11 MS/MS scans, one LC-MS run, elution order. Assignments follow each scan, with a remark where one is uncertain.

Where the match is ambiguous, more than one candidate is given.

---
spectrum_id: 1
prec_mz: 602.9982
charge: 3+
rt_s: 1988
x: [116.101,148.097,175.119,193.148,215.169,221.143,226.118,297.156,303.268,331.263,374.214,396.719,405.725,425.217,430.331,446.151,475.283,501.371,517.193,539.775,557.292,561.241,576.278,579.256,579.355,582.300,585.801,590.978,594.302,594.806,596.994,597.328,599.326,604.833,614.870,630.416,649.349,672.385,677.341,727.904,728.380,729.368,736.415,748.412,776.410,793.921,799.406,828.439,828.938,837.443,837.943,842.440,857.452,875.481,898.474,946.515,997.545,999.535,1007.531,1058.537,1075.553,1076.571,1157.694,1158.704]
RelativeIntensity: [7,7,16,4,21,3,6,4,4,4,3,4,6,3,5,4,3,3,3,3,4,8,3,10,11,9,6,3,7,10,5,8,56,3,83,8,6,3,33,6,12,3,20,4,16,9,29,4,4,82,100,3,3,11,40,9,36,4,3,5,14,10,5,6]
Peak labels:
y1: 175.119
y3: 374.214
y5: 599.326
y7: 799.406
y8: 898.474
y9: 997.545
y10: 1157.694
y10²⁺: 579.355
y11²⁺: 614.870
y12²⁺: 672.385
y13²⁺: 736.415
y14²⁺: 793.921
y15²⁺: 837.443
b2: 221.143
b5: 579.256
b7²⁺: 405.725
b11²⁺: 604.833
y5-NH3: 582.300
y13-NH3²⁺: 727.904
y15-H2O²⁺: 828.439
b5-H2O: 561.241
b7-H2O²⁺: 396.719
a2: 193.148
precursor-H2O³⁺: 596.994
precursor-NH3³⁺: 597.328
internal PQ: 226.118
internal PQA: 297.156
internal AK[+32.0564]V: 331.263
internal PQAQ: 425.217
internal AK[+32.0564]VV: 430.331
internal SDQD: 446.151
internal QDAK[+32.0564]: 475.283
y15-H2O²⁺ 13C: 828.938
y15²⁺ 13C: 837.943
y10 13C: 1158.704
Best candidate: [+32.0564]-TSDQDAK[+32.0564]VVAEPQAQR
Confidence: strong
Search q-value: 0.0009
Protein match: La-related protein 4B (Larp4b, Q6A0A2)

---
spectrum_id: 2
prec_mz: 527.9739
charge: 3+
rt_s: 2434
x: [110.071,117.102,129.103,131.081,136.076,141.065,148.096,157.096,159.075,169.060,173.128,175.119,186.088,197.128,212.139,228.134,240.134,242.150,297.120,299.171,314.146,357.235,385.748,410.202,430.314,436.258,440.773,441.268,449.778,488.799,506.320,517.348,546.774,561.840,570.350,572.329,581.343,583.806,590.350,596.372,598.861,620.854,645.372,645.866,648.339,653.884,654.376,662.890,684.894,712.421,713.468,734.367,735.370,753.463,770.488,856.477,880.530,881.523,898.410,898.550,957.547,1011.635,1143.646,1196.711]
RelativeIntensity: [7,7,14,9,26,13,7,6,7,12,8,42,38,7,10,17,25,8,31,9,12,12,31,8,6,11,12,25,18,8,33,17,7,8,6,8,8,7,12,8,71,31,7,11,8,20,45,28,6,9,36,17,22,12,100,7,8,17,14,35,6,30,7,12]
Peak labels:
y1: 175.119
y3: 430.314
y4: 517.348
y6: 713.468
y6²⁺: 357.235
y7: 770.488
y7²⁺: 385.748
y8: 898.550
y8²⁺: 449.778
y9: 1011.635
y9²⁺: 506.320
y10²⁺: 570.350
y11: 1196.711
y11²⁺: 598.861
y12²⁺: 662.890
y13²⁺: 712.421
b2: 159.075
y7-NH3: 753.463
y8-H2O: 880.530
y8-NH3: 881.523
y8-H2O²⁺: 440.773
y8-NH3²⁺: 441.268
y10-NH3²⁺: 561.840
y11-NH3²⁺: 590.350
y12-H2O²⁺: 653.884
y12-NH3²⁺: 654.376
b2-H2O: 141.065
b3-H2O: 240.134
b13-H2O²⁺: 645.866
a2: 131.081
internal QG: 186.088
internal PV: 197.128
internal VQ: 228.134
internal QL: 242.150
internal GQL: 299.171
internal QGQ: 314.146
Best candidate: GTVQGQLQGPVSK[+28.0313]VR
Confidence: strong
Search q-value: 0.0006
Protein match: Acylphosphatase-1 (Acyp1, P56376)

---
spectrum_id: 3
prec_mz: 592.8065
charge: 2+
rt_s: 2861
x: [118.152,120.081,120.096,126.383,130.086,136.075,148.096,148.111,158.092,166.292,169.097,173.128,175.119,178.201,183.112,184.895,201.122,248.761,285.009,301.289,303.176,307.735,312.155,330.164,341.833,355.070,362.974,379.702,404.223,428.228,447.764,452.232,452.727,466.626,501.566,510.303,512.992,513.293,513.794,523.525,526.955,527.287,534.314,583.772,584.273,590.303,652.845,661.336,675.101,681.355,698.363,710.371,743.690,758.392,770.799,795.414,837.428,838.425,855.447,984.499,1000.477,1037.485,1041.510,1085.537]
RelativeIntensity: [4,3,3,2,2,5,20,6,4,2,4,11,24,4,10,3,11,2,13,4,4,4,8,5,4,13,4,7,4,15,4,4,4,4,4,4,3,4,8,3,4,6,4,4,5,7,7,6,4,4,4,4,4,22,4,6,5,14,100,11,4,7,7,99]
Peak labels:
y1: 175.119
y3: 303.176
y4: 404.223
y5: 590.303
y6: 661.336
y7: 758.392
y7²⁺: 379.702
y8: 855.447
y8²⁺: 428.228
y9: 984.499
y10: 1085.537
b2: 201.122
b3: 330.164
y1-NH3: 158.092
y8-H2O: 837.428
y8-NH3: 838.425
b2-H2O: 183.112
b3-H2O: 312.155
a2: 173.128
internal PA: 169.097
Best candidate: [+28.0313]-ATEPPAWTGAR
Confidence: strong
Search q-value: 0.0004
Protein match: Serine/threonine-protein phosphatase PGAM5, mitochondrial (Pgam5, Q8BX10)

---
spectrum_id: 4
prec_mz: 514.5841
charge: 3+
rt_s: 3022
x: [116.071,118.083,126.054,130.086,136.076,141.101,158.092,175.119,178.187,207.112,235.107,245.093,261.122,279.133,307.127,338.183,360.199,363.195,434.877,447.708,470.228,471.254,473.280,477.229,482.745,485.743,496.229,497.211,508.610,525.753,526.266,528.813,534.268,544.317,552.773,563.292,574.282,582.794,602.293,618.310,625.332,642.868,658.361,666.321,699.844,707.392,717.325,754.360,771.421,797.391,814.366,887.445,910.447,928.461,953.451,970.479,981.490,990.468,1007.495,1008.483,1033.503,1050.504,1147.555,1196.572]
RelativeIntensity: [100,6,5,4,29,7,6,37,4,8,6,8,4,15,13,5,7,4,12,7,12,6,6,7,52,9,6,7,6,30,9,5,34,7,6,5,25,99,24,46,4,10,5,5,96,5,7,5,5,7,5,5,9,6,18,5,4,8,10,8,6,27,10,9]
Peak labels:
y1: 175.119
y2: 338.183
y4: 602.293
y5: 717.325
y7: 970.479
y7²⁺: 485.743
y8²⁺: 534.268
y9²⁺: 582.794
y10²⁺: 618.310
y11²⁺: 699.844
b2: 307.127
y1-NH3: 158.092
y7-NH3: 953.451
y7-NH3²⁺: 477.229
y8-NH3: 1050.504
y8-NH3²⁺: 525.753
y9-NH3: 1147.555
y9-NH3²⁺: 574.282
a1: 116.071
a2: 279.133
internal YA-CO: 207.112
internal YA: 235.107
internal PPPRD: 563.292
imm Y: 136.076
Best candidate: [+28.0313]-DYAPPPRDYTYR
Confidence: strong
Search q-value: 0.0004

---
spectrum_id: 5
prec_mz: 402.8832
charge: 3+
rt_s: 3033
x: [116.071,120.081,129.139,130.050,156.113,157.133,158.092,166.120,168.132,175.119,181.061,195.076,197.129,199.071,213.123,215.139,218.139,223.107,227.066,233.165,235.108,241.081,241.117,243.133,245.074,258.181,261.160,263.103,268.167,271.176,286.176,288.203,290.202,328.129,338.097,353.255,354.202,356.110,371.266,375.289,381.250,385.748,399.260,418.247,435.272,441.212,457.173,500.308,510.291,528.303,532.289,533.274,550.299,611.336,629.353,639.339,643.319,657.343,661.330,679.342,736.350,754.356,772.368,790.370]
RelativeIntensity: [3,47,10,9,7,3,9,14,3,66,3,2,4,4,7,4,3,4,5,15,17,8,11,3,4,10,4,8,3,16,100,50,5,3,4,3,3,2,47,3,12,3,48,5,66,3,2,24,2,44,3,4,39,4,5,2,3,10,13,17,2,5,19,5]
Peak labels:
y1: 175.119
y2: 288.203
y3: 435.272
y3²⁺: 218.139
y4: 550.299
y5: 679.342
b2: 286.176
b3: 399.260
b4: 528.303
b5: 657.343
b6: 772.368
y1-NH3: 158.092
y2-NH3: 271.176
y3-NH3: 418.247
y4-H2O: 532.289
y4-NH3: 533.274
y5-H2O: 661.330
y6-H2O: 790.370
b2-H2O: 268.167
b3-H2O: 381.250
b4-H2O: 510.291
b5-H2O: 639.339
b6-H2O: 754.356
a1: 129.139
a2: 258.181
a3: 371.266
a4: 500.308
a5: 629.353
internal EL-CO: 215.139
internal FI-CO: 233.165
internal DF-CO: 235.108
internal EL: 243.133
internal FI: 261.160
internal DF: 263.103
imm F: 120.081
Best candidate: K[+28.0313]ELEEDFIR
Confidence: strong
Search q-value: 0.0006
Protein match: Coactosin-like protein (Cotl1, Q9CQI6)

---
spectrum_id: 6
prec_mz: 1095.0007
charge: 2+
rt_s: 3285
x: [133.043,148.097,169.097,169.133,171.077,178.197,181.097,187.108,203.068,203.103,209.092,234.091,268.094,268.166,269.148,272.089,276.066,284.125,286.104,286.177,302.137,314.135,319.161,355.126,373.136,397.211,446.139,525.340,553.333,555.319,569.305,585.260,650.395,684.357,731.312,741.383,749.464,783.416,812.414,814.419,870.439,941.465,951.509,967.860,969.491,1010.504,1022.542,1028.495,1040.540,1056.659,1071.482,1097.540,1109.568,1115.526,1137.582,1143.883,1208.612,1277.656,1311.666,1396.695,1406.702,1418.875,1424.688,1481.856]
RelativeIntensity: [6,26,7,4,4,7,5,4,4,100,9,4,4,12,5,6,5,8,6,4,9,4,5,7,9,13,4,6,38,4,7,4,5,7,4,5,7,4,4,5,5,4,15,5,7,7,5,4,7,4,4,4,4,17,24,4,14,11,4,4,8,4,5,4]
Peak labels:
y2: 203.103
b2: 187.108
b3: 302.137
b7: 731.312
b10: 1115.526
b12: 1311.666
y3-H2O: 314.135
b2-H2O: 169.097
b3-H2O: 284.125
b10-H2O: 1097.540
internal PAV: 268.166
internal DADA: 373.136
internal PAVE: 397.211
internal PAVEK[+28.0313]: 553.333
imm C(cam): 133.043
Best candidate: VSDC[+57.0215]TPAVEK[+28.0313]PVSDADASEPS
Confidence: very weak

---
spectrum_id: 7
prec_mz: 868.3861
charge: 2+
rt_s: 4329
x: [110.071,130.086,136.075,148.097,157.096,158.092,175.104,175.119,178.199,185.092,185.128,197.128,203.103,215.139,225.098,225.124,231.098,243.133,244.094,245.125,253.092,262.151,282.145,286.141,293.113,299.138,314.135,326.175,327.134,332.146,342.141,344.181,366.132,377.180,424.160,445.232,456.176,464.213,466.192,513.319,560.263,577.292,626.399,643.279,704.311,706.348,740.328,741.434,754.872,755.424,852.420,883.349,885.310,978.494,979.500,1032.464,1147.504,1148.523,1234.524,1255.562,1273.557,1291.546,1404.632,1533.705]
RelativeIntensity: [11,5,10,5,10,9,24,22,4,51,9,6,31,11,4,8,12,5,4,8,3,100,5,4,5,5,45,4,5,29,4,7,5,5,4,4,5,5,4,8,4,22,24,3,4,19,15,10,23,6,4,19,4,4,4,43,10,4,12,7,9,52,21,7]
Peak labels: no ion series assigned
Best candidate: unassigned

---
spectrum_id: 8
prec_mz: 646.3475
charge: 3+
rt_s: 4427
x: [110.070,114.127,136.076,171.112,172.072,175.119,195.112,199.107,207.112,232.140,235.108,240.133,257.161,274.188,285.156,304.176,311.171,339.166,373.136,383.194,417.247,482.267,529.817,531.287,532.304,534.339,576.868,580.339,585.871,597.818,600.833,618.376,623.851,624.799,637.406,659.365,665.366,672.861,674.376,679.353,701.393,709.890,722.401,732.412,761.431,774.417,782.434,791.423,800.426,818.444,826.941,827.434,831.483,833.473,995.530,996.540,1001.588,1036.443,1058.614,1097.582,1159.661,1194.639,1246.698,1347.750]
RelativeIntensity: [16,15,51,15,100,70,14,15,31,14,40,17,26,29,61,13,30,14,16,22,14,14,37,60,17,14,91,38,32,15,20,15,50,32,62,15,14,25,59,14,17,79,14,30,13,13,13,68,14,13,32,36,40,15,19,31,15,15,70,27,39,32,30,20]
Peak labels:
y1: 175.119
y2: 232.140
y5: 618.376
y6: 732.412
y7: 831.483
y9: 1001.588
y10: 1058.614
y10²⁺: 529.817
y11: 1159.661
y11²⁺: 580.339
y12: 1246.698
y12²⁺: 623.851
y13: 1347.750
y13²⁺: 674.376
y14²⁺: 709.890
y15²⁺: 791.423
y16²⁺: 826.941
b2: 172.072
b3: 285.156
y13-H2O²⁺: 665.366
b4-NH3: 339.166
a3: 257.161
internal GI: 171.112
internal AY-CO: 207.112
internal AY: 235.108
imm Y: 136.076
Best candidate: GNLAYATSTGGIVNK[+28.0313]MVGR
Confidence: strong
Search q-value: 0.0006
Protein match: Isoaspartyl peptidase/L-asparaginase (Asrgl1, Q8C0M9)

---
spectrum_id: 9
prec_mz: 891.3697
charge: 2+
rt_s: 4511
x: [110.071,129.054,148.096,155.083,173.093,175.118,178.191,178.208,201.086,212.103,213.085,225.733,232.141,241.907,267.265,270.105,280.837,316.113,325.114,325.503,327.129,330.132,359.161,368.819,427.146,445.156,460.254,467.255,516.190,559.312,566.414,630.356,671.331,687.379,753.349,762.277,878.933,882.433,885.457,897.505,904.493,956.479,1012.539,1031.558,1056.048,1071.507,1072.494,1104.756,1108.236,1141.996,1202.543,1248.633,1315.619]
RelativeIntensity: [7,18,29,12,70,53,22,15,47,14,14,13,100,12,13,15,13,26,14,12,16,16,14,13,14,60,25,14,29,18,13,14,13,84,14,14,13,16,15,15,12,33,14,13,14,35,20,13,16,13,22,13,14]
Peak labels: no ion series assigned
Best candidate: unknown

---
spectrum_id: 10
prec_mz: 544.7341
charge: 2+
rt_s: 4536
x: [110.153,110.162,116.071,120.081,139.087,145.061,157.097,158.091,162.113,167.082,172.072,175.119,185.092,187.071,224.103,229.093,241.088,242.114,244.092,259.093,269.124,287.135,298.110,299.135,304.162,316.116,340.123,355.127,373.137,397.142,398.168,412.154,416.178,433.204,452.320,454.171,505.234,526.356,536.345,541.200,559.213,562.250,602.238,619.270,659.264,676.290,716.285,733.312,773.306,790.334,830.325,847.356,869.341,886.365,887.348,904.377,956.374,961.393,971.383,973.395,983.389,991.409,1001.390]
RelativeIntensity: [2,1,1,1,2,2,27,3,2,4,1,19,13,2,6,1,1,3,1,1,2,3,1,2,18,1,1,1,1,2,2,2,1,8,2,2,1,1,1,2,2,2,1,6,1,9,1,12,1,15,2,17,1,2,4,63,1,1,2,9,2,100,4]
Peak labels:
y1: 175.119
y2: 304.162
y3: 433.204
y4: 562.250
y5: 619.270
y6: 676.290
y7: 733.312
y8: 790.334
y9: 847.356
y10: 904.377
y11: 991.409
b2: 185.092
b3: 242.114
b4: 299.135
y1-NH3: 158.091
y2-NH3: 287.135
y3-NH3: 416.178
y5-NH3: 602.238
y6-NH3: 659.264
y7-NH3: 716.285
y8-NH3: 773.306
y9-NH3: 830.325
y10-H2O: 886.365
y10-NH3: 887.348
y11-H2O: 973.395
b2-H2O: 167.082
b3-H2O: 224.103
a2: 157.097
internal SG: 145.061
internal GGG: 172.072
internal GE: 187.071
internal GGGG: 229.093
internal GGE: 244.092
internal EE: 259.093
internal GEE: 316.116
internal GGEE: 373.137
Best candidate: PSGGGGGGEEER
Confidence: very strong
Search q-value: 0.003

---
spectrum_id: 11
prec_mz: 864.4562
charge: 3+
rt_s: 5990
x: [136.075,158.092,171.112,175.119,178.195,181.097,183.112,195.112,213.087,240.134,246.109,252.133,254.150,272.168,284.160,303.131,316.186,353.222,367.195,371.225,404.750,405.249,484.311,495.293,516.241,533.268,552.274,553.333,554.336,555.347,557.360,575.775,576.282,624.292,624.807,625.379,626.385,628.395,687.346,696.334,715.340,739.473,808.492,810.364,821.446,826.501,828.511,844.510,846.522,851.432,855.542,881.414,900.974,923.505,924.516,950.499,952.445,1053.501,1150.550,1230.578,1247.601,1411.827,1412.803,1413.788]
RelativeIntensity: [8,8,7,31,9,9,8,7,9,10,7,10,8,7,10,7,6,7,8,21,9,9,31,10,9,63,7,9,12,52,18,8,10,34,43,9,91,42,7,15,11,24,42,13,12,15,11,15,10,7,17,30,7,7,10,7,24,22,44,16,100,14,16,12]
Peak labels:
y1: 175.119
y5: 533.268
y6: 696.334
y7: 810.364
y8: 881.414
y9: 952.445
y10: 1053.501
y11: 1150.550
y11²⁺: 575.775
y12: 1247.601
b6: 557.360
b7: 628.395
b9: 828.511
y1-NH3: 158.092
y5-NH3: 516.241
y12-NH3: 1230.578
internal PP: 195.112
internal PAA: 240.134
internal TGS: 246.109
internal TGSG: 303.131
internal PPTA: 367.195
internal PAALAA: 495.293
internal PPTAAN: 552.274
imm Y: 136.075
y11²⁺ 13C: 576.282
Best candidate: [+32.0564]-TPAALAALSLTGSGTPPTAANYPSSSR
Confidence: weak

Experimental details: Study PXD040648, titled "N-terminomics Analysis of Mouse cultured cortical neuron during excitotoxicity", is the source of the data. The sample comes from Mus musculus. The study asks which neuronal proteins are proteolytically processed during glutamate-induced excitotoxicity, using N-terminomics (TAILS) on cultured mouse cortical neurons. Untreated neurons and neurons treated with 100 µM glutamate, with or without 20 µM calpeptin, for 30 or 240 min were differentially dimethyl-labelled and combined 1:1, in three biological replicates. These runs appear to be fractions of a calpeptin plus glutamate, 240 min, replicate 3 mix. Conditions of this sample: strain: C57BL/6; material: primary cortical neurons (embryonic, 7 days in vitro); medium: neurobasal medium with B27; extract: N-terminal peptide enrichment (TAILS); fraction: fraction 1. The sample was digested using trypsin. The instrument in this experiment was LTQ Orbitrap; ions were fragmented by HCD.